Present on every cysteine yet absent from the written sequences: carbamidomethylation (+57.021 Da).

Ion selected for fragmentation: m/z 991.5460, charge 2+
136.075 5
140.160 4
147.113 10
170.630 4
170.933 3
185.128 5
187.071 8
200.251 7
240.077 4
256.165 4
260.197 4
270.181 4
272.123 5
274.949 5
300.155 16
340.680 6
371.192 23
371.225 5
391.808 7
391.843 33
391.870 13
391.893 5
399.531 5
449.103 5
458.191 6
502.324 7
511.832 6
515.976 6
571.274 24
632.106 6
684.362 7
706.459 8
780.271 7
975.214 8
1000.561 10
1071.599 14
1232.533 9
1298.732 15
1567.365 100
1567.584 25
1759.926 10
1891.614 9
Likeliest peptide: DALAAELLNAQQELLELK - 99%
Modified residues: none; Chemical formula: C87H148N22O30; Theoretical neutral mass: 1981.0732 Da; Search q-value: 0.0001; Observed mass: 1981.077 Da; Order taken from the database: D1-A2, A5-E6, L8-N9, Q11-L14, L15-E16
Peak labels: {"y1": 147.113, "b2": 187.071, "int(ALA)": 256.165, "y2": 260.197, "int(AAE)": 272.123, "b3": 300.155, "b4": 371.192, "y3-H2O": 371.225, "y4": 502.324, "b6": 571.274, "b7": 684.362, "y8": 1000.561, "y9": 1071.599, "y11": 1298.732}

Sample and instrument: This one is from Schistosoma mansoni. The sample was digested using trypsin.